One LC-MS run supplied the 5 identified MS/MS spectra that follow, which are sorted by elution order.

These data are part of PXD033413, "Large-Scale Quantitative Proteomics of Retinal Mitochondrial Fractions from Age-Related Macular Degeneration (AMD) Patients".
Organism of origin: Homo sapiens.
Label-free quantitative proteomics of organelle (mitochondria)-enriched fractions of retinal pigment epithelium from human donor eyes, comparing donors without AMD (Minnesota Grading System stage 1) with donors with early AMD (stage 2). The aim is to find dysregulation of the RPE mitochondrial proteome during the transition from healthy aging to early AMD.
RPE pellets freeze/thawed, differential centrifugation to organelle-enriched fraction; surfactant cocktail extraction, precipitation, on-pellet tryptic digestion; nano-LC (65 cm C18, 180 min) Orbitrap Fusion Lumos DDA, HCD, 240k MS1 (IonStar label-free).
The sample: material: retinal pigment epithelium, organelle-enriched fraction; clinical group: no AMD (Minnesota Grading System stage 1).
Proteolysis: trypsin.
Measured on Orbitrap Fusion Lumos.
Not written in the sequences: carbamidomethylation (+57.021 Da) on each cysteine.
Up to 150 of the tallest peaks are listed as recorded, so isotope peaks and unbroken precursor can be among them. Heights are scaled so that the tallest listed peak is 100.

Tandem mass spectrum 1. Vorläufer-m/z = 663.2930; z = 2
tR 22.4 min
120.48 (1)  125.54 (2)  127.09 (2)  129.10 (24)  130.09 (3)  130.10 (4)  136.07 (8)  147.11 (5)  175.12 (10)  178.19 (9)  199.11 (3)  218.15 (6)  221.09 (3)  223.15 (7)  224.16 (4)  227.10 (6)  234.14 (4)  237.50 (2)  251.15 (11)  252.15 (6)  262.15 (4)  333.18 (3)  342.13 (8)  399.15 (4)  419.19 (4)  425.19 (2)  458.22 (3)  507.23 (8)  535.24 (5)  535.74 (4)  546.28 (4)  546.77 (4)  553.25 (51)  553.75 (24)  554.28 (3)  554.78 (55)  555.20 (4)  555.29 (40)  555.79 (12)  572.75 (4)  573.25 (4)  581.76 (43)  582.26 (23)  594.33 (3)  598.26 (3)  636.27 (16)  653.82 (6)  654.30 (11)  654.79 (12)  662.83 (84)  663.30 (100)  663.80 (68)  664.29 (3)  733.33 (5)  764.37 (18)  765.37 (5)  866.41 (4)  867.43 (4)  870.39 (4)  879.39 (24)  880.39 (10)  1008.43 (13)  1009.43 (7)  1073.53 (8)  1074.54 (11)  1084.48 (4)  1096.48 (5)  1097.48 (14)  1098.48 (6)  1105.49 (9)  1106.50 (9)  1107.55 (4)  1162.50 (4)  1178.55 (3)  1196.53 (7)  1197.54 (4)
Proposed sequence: YGPEDKENMSR, almost certain, 99%
Elemental formula: C54H84N16O21S | Calculated monoisotopic mass: 1324.5718 Da | Bonds covered: 9 of 10 | Protein: Bis(5'-adenosyl)-triphosphatase ENPP4 (ENPP4, Q9Y6X5) | Location: 195-205 | Precursor neutral mass: 1324.571 Da
Peak assignments:
mz,ion
136.07,imm. Y
175.12,y1
199.11,PE-CO internal
221.09,b2
227.10,PE internal
262.15,y2
342.13,PED internal
399.15,GPED internal
507.23,y4
553.25,y9++
553.75,y9++ 13C
572.75,y10-H2O++
573.25,y10-NH3++
581.76,y10++
582.26,y10++ 13C
636.27,y5
764.37,y6
765.37,y6 13C
879.39,y7
880.39,y7 13C
1008.43,y8
1009.43,y8 13C
1105.49,y9
1106.50,y9 13C
1162.50,y10

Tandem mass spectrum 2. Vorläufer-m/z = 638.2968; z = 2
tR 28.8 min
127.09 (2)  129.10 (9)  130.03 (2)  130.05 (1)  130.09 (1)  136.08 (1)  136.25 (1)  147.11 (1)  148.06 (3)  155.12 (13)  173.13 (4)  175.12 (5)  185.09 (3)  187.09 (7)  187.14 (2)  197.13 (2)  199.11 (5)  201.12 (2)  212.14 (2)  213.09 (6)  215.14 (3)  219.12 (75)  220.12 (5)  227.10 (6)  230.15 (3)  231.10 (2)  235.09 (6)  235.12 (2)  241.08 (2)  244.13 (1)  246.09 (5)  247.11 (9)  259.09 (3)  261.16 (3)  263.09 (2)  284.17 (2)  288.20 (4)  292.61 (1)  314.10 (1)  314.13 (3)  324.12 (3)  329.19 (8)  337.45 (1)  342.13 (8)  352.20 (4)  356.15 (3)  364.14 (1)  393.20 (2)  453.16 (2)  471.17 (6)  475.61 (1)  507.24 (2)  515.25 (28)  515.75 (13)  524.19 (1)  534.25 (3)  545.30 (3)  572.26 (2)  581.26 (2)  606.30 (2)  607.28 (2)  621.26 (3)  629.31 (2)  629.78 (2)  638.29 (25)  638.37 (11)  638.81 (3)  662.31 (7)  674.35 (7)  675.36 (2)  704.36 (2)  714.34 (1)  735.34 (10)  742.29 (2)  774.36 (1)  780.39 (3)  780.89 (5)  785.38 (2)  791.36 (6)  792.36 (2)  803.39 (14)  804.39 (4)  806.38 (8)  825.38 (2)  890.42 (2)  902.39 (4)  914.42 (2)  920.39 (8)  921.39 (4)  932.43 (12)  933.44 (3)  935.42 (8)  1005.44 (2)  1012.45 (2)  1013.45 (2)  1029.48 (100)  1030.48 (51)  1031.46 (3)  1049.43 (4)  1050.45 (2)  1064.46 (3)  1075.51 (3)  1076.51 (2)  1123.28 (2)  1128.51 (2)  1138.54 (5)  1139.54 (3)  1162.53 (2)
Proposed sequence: M[Oxidation]VPEEEQELR, almost certain, 99%
Elemental formula: C52H86N14O21S | Calculated monoisotopic mass: 1274.5813 Da | Bonds covered: 7 of 9 | Protein: Retinaldehyde-binding protein 1 (RLBP1, P12271) | Location: 10-19 | Precursor neutral mass: 1274.579 Da
Peak assignments:
mz,ion
175.12,y1
197.13,VP internal
199.11,PE-CO internal
219.12,a2
220.12,a2 13C
227.10,PE internal
231.10,EE-CO internal
241.08,EE-H2O internal
247.11,b2
259.09,EE internal
288.20,y2
356.15,PEE internal
515.25,y8++
515.75,y8++ 13C
545.30,y4
674.35,y5
675.36,y5 13C
785.38,y6-H2O
803.39,y6
804.39,y6 13C
914.42,y7-H2O
932.43,y7
933.44,y7 13C
1012.45,y8-NH3
1029.48,y8
1030.48,y8 13C

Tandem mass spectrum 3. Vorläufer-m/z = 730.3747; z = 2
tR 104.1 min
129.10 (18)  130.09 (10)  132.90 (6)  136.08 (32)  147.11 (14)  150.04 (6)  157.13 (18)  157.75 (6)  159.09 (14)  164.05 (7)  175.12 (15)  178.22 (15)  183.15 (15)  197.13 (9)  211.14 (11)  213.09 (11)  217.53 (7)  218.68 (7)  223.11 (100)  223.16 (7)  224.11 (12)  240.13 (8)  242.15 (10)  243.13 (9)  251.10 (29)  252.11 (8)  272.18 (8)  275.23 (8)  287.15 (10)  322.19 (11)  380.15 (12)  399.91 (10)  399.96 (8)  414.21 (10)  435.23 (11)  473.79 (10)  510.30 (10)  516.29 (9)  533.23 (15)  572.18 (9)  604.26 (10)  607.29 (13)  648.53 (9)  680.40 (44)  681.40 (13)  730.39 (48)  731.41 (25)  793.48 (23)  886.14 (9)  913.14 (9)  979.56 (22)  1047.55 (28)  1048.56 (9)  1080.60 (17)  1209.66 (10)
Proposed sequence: SYETWIGIYTVK, almost certain, 99%
Elemental formula: C70H102N14O20 | Calculated monoisotopic mass: 1458.7395 Da | Bonds covered: 7 of 11 | Protein: Mammalian ependymin-related protein 1 (EPDR1, Q9UM22) | Location: 159-170 | Precursor neutral mass: 1458.735 Da
Peak assignments:
mz,ion
129.10,y1-H2O
130.09,y1-NH3
136.08,imm. Y
147.11,y1
159.09,imm. W
223.11,a2
224.11,a2 13C
251.10,b2
252.11,b2 13C
380.15,b3
510.30,y4
680.40,y6
681.40,y6 13C
793.48,y7
979.56,y8
1080.60,y9
1209.66,y10

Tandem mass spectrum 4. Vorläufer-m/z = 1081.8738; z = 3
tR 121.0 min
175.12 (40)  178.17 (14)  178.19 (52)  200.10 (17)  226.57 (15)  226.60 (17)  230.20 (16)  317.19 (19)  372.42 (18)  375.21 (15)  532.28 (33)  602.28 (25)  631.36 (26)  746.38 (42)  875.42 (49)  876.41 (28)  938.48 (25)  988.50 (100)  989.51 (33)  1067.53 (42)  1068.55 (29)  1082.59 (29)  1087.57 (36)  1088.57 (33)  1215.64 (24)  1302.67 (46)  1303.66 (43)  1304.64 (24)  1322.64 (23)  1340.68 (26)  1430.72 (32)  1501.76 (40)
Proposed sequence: TPQGPVSATVEVSSPTGFAQSQVLEDVSQAAR, highly likely, 90%
Elemental formula: C138H223N39O51 | Calculated monoisotopic mass: 3242.6055 Da | Bonds covered: 15 of 31 | Protein: Synemin (SYNM, O15061) | Location: 1094-1125 | Precursor neutral mass: 3242.600 Da
Peak assignments:
mz,ion
175.12,y1
200.10,AQ internal
317.19,y3
532.28,y5
631.36,y6
746.38,y7
875.42,y8
938.48,b10
988.50,y9
989.51,y9 13C
1067.53,b11
1068.55,b11 13C
1087.57,y10
1088.57,y10 13C
1215.64,y11
1302.67,y12
1303.66,y12 13C
1322.64,b14-H2O
1340.68,b14
1430.72,y13
1501.76,y14

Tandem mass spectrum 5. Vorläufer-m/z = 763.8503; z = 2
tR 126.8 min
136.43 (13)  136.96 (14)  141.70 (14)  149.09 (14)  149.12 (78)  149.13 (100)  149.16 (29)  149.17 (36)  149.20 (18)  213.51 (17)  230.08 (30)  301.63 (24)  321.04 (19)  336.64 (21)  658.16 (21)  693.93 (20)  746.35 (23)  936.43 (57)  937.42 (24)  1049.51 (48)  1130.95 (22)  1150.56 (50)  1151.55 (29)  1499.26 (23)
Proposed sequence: DGGFTLEDICMLR, highly likely, 90%
Elemental formula: C64H103N17O22S2 | Calculated monoisotopic mass: 1525.6905 Da | Bonds covered: 4 of 12 | Protein: Phosphatidylinositol-3,5-bisphosphate 3-phosphatase MTMR14 (MTMR14, Q8NCE2) | Location: 420-432 | Precursor neutral mass: 1525.686 Da
Peak assignments:
mz,ion
230.08,b3
936.43,y7
1049.51,y8
1150.56,y9